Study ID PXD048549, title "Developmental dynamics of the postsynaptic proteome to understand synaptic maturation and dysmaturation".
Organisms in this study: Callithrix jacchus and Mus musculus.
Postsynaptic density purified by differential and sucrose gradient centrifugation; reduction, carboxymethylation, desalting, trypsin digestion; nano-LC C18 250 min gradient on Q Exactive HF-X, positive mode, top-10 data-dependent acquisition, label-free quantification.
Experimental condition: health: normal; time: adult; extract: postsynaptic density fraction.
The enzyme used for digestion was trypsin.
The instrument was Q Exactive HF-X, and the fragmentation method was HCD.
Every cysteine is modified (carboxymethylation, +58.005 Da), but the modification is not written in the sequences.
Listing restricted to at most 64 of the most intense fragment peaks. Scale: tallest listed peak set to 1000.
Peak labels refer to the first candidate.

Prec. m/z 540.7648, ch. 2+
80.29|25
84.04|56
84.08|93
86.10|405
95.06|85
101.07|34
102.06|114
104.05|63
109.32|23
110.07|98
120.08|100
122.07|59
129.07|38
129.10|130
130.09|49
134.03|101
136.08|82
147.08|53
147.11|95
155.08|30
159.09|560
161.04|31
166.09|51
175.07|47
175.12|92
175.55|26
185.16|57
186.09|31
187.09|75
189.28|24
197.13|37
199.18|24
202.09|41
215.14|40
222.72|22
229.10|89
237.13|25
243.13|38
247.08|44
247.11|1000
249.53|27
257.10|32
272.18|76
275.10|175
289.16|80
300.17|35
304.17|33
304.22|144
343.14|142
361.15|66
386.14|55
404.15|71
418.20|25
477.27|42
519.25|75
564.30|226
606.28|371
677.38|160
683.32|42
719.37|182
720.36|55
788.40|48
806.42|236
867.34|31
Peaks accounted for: 147.11 = y1, 477.27 = y5, 564.30 = y6, 677.38 = y7, 806.42 = y8, 275.10 = b2, 404.15 = b3, 129.10 = y1-H2O, 130.09 = y1-NH3, 788.40 = y8-H2O, 257.10 = b2-H2O, 386.14 = b3-H2O, 134.03 = a1, 247.11 = a2, 147.08 = int SS-CO, 175.07 = int SS, 215.14 = int IE-CO, 243.13 = int IE, 84.04 = immonium E-H2O, 84.08 = immonium K-NH3, 86.10 = immonium L/I, 102.06 = immonium E
Putative peptide: CIELSSGSVK (confident, 99%)
Modifications: only the fixed ones
Elemental formula: C44H77N11O18S
Mass error: -1.7 ppm
Share of listed intensity explained: 50%
Cleavages seen: 5 of 9
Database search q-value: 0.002
Neutral mass: 1079.515 Da
Stretches of unproven order: C1-I2, S6-V9